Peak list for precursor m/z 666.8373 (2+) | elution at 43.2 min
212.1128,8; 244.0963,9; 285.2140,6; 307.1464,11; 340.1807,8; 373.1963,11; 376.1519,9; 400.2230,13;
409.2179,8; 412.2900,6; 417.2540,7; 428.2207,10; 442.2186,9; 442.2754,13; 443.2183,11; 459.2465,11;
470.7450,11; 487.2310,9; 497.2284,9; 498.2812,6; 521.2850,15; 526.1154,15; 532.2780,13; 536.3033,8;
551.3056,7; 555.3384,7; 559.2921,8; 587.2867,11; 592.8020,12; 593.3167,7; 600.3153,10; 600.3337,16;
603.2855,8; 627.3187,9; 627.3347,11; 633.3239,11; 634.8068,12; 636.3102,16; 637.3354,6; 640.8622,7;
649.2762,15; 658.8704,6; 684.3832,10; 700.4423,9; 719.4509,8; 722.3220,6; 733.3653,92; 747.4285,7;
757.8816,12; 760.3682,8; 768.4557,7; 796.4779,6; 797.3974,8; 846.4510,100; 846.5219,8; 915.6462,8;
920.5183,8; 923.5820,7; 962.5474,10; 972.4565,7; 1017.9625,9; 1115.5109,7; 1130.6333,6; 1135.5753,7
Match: GGMQILPDTLC(cam)K - fairly high
PTMs: carbamidomethylation on C11; Monoisotopic mass: 1331.6577 Da; Explained intensity: 36%; Cleavages seen: 5 of 11; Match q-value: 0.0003; Neutral mass: 1331.660 Da; Residues whose order the peaks leave open: G1-I5, T9-L10, C11-K12
Fragment annotation:
846.4510  y7
733.3653  y6
636.3102  y5
521.2850  y4
459.2465  a5
307.1464  y2
373.1963  internal MQI
600.3153  b6
487.2310  b5

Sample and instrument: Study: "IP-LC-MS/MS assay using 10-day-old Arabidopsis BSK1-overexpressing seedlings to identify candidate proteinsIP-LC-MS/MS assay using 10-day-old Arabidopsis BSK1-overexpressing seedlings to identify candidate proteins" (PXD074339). Taxon: Arabidopsis thaliana. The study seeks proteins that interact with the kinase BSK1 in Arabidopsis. Proteins were proteolysed with trypsin. For these measurements the instrument was timsTOF Pro and fragmentation was done by CID.